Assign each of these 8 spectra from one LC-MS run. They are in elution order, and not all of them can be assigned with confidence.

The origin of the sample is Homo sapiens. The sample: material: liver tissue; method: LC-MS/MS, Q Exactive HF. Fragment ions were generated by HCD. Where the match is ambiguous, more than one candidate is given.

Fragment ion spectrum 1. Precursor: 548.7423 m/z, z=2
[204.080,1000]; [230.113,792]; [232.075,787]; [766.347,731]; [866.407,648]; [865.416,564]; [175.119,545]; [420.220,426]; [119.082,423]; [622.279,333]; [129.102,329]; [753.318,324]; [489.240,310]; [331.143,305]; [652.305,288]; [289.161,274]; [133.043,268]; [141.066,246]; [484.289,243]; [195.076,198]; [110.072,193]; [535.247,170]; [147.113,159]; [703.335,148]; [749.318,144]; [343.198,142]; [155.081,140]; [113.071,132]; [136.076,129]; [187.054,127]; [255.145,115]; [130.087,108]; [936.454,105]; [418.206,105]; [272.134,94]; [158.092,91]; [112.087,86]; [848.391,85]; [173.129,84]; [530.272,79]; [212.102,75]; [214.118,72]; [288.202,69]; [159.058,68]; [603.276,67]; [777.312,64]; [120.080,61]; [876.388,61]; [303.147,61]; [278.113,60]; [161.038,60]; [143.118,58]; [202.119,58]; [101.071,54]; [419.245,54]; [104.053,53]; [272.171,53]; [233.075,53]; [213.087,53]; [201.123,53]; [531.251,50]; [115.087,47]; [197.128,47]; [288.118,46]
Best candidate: C(+57.02)AVNYAENR - fairly confident
Annotated peaks: 112.087 = immonium R-NH3 | 133.043 = a1 | 136.076 = immonium Y | 158.092 = y1-NH3 | 175.119 = y1 | 204.080 = a2 | 214.118 = int VN | 232.075 = b2 | 272.134 = y2-NH3 | 278.113 = int NY | 289.161 = y2 | 303.147 = a3 | 331.143 = b3 | 418.206 = y3 | 489.240 = y4 | 652.305 = y5 | 749.318 = y6-NH3 | 766.347 = y6 | 848.391 = y7-NH3 | 865.416 = y7 | 936.454 = y8

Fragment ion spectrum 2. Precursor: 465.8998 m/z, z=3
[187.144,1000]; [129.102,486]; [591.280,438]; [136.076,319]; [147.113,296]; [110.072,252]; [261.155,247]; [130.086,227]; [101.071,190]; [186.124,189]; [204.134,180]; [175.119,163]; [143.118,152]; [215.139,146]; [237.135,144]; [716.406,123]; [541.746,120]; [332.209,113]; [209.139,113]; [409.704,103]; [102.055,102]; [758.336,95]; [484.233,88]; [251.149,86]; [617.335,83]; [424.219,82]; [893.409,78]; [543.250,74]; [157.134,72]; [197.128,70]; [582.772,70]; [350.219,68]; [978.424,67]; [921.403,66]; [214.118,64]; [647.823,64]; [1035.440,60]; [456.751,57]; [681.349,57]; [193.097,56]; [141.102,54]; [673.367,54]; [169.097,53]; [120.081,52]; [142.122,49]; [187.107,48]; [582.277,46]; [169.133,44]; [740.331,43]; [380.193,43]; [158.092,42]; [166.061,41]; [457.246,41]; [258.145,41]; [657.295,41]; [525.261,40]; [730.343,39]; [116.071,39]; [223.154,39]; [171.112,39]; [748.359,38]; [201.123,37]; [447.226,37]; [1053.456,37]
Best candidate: TLVDRGDNTYGGK - confident
Annotated peaks: 129.102 = y1-H2O | 130.086 = y1-NH3 | 136.076 = immonium Y | 147.113 = y1 | 186.124 = y2-H2O | 187.107 = y2-NH3 | 187.144 = a2 | 197.128 = b2-H2O | 204.134 = y2 | 215.139 = b2 | 261.155 = y3 | 424.219 = y4 | 484.233 = y9(2+) | 525.261 = y5 | 541.746 = y10(2+) | 582.277 = y11-H2O(2+) | 582.772 = y11-NH3(2+) | 591.280 = y11(2+) | 647.823 = y12(2+)

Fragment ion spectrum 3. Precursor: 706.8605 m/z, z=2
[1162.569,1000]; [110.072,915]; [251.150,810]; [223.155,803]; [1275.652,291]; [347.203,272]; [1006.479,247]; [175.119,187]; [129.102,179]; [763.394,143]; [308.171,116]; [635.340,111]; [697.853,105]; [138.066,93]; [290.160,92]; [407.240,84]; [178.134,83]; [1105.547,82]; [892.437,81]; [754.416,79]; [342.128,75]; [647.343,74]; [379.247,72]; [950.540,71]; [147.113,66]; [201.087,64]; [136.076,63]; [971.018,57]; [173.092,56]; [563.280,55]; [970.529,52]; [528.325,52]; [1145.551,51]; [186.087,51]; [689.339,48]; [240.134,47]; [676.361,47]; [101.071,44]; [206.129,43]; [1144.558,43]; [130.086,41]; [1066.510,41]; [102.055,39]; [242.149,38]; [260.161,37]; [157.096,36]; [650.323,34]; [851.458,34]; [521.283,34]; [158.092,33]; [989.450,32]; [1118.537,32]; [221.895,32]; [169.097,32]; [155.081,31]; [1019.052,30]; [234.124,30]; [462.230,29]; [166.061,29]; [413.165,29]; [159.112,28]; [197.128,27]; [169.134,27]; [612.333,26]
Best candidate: HLGVNESLTDTAR - confident
Annotated peaks: 102.055 = immonium E | 110.072 = immonium H | 129.102 = int GV-CO | 155.081 = int TA-H2O | 157.096 = int GV | 158.092 = y1-NH3 | 173.092 = int TA | 175.119 = y1 | 223.155 = a2 | 251.150 = b2 | 290.160 = b3-H2O | 308.171 = b3 | 347.203 = y3 | 379.247 = a4 | 407.240 = b4 | 462.230 = y4 | 521.283 = b5 | 563.280 = y5 | 650.323 = b6 | 676.361 = y6 | 697.853 = precursor-H2O(2+) | 763.394 = y7 | 892.437 = y8 | 989.450 = y9-NH3 | 1006.479 = y9 | 1066.510 = b10 | 1105.547 = y10 | 1144.558 = y11-H2O | 1145.551 = y11-NH3 | 1162.569 = y11 | 1275.652 = y12

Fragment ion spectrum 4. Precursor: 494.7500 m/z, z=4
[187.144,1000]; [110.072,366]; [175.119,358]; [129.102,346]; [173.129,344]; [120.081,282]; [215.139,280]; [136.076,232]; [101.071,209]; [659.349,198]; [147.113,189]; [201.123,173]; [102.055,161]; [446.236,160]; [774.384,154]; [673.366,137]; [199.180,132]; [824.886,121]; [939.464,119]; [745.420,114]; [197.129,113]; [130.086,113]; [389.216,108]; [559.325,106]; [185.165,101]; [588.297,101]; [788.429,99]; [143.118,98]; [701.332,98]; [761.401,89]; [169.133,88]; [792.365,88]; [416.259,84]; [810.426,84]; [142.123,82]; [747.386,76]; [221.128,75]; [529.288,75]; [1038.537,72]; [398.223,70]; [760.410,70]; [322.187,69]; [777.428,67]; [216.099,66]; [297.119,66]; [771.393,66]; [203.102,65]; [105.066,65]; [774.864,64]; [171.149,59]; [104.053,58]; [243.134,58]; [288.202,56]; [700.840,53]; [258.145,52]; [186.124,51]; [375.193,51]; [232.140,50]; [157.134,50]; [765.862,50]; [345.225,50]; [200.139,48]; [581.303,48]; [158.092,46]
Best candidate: TLLTEQDHVEHNLAAER - confident
Annotated peaks: 101.071 = immonium Q | 102.055 = immonium E | 110.072 = immonium H | 158.092 = y1-NH3 | 175.119 = y1 | 187.144 = a2 | 197.129 = b2-H2O | 215.139 = b2 | 375.193 = y3 | 446.236 = y4 | 559.325 = y5 | 588.297 = y10(2+) | 673.366 = y6 | 700.840 = y12-H2O(2+) | 701.332 = y12-NH3(2+) | 765.862 = y13-NH3(2+) | 810.426 = y7 | 824.886 = y14(2+) | 939.464 = y8 | 1038.537 = y9

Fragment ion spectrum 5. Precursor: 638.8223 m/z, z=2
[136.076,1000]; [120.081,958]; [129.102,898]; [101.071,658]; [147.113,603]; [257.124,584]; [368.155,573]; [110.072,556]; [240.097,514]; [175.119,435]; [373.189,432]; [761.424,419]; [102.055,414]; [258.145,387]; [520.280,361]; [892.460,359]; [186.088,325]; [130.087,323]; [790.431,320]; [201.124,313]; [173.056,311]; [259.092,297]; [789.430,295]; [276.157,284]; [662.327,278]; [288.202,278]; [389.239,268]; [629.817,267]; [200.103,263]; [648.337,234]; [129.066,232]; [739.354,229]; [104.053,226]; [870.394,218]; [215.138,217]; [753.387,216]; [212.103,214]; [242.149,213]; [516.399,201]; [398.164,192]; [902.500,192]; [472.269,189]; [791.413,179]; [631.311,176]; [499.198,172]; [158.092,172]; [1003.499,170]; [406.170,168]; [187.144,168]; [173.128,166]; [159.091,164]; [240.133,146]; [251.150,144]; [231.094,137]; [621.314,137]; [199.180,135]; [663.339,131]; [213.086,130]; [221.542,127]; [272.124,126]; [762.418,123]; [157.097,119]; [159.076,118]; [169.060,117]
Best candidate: QGAQMLQMLEK - confident
Annotated peaks: 101.071 = a1 | 102.055 = immonium E | 104.053 = immonium M | 129.066 = int GA | 129.102 = y1-H2O | 130.087 = y1-NH3 | 147.113 = y1 | 158.092 = a2 | 169.060 = b2-NH3 | 186.088 = b2 | 200.103 = int AQ | 240.097 = b3-NH3 | 242.149 = int LQ | 257.124 = b3 | 258.145 = y2-H2O | 276.157 = y2 | 368.155 = b4-NH3 | 373.189 = int QML | 389.239 = y3 | 499.198 = b5-NH3 | 520.280 = y4 | 629.817 = precursor-H2O(2+) | 631.311 = y5-NH3 | 648.337 = y5 | 739.354 = b7-H2O | 761.424 = y6 | 870.394 = b8-H2O | 892.460 = y7 | 1003.499 = y8-NH3

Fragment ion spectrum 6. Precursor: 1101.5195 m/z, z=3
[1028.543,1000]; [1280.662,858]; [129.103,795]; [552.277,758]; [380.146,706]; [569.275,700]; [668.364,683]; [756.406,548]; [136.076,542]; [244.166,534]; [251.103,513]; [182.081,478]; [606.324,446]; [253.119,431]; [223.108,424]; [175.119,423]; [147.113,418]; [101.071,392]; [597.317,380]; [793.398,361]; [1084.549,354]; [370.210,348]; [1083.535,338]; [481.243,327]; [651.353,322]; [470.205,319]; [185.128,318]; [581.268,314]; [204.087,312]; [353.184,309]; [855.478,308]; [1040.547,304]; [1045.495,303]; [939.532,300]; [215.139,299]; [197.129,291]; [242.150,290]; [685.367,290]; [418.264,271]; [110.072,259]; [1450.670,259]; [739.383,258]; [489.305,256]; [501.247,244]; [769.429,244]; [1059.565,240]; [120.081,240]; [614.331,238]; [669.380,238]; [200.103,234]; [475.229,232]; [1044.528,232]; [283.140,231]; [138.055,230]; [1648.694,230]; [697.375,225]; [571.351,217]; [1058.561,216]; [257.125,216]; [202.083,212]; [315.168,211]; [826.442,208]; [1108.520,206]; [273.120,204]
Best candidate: QLQQAVTGISNAAQATASDDASQHQGGGGGELAY via the M+1 peak - fairly confident
Annotated peaks: 101.071 = a1 | 110.072 = immonium H | 136.076 = immonium Y | 182.081 = y1 | 242.150 = b2 | 253.119 = y2 | 257.125 = int NAA | 273.120 = int SNA | 315.168 = int ISN | 353.184 = b3-NH3 | 370.210 = b3 | 481.243 = b4-NH3 | 552.277 = y5 | 651.353 = b6-NH3 | 668.364 = b6 | 769.429 = b7 | 826.442 = b8 | 939.532 = b9 | 1648.694 = y17

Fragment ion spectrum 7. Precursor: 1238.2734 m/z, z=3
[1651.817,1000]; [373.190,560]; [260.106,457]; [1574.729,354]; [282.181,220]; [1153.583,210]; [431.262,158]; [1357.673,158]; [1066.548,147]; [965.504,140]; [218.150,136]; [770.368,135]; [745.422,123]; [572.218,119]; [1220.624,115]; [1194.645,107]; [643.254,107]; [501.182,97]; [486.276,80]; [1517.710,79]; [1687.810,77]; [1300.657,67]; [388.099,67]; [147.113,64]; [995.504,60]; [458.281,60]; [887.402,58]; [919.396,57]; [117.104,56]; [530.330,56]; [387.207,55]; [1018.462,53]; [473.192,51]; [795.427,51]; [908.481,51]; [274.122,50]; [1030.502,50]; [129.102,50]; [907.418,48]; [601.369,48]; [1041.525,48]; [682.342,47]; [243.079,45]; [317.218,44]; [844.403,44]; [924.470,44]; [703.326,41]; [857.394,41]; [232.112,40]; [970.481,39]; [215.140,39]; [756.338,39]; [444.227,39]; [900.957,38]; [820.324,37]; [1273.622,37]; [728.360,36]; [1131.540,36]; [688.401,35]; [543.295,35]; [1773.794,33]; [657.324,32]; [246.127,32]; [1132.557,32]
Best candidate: DENAVAKIDAASPLEKVC(+57.02)LIGC(+57.02)GFSTGYGSAVNVAK via the M+1 peak - tentative or DEN(+0.98)AVAKIDAASPLEKVC(+57.02)LIGC(+57.02)GFSTGYGSAVNVAK - doubtful
Annotated peaks (top candidate): 129.102 = y1-H2O | 147.113 = y1 | 218.150 = y2 | 317.218 = y3 | 373.190 = int VC(+57.02)L | 387.207 = int C(+57.02)LI | 431.262 = y4 | 444.227 = int C(+57.02)LIG | 486.276 = int VC(+57.02)LI | 530.330 = y5 | 601.369 = y6 | 688.401 = y7 | 728.360 = b7 | 745.422 = y8 | 844.403 = y17(2+) | 900.957 = y18(2+) | 908.481 = y9 | 965.504 = y10 | 1030.502 = y20(2+) | 1066.548 = y11 | 1153.583 = y12 | 1300.657 = y13 | 1357.673 = y14 | 1517.710 = y15 | 1574.729 = y16 | 1687.810 = y17

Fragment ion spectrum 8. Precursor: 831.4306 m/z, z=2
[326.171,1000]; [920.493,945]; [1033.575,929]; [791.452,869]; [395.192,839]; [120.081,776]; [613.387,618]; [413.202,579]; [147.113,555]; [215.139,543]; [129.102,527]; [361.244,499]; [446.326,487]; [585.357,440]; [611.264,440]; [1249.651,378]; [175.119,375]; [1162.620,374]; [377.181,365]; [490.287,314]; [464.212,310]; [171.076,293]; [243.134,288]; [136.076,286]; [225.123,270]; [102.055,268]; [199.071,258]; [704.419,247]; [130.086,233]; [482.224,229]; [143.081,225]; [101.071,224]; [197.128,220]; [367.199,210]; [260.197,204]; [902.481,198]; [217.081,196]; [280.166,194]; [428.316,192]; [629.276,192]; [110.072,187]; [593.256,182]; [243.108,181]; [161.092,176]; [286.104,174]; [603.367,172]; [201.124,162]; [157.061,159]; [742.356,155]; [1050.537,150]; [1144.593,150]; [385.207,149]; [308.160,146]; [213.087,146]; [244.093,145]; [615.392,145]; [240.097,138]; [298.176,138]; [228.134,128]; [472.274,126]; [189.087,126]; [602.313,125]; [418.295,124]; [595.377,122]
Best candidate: (-17.03)-QLTSSELESTLETLK - confident
Annotated peaks: 101.071 = immonium Q | 102.055 = immonium E | 129.102 = y1-H2O | 130.086 = y1-NH3 | 147.113 = y1 | 161.092 = int TS-CO | 171.076 = int TS-H2O | 189.087 = int TS | 197.128 = a2 | 199.071 = int SE-H2O | 215.139 = int LT | 217.081 = int SE | 225.123 = b2 | 243.134 = int EL | 260.197 = y2 | 298.176 = a3 | 308.160 = b3-H2O | 326.171 = b3 | 361.244 = y3 | 385.207 = a4 | 395.192 = b4-H2O | 413.202 = b4 | 472.274 = y4-H2O | 482.224 = b5-H2O | 490.287 = y4 | 585.357 = y5-H2O | 603.367 = y5 | 611.264 = b6-H2O | 629.276 = b6 | 704.419 = y6 | 742.356 = b7 | 791.452 = y7 | 902.481 = y8-H2O | 920.493 = y8 | 1033.575 = y9 | 1162.620 = y10 | 1249.651 = y11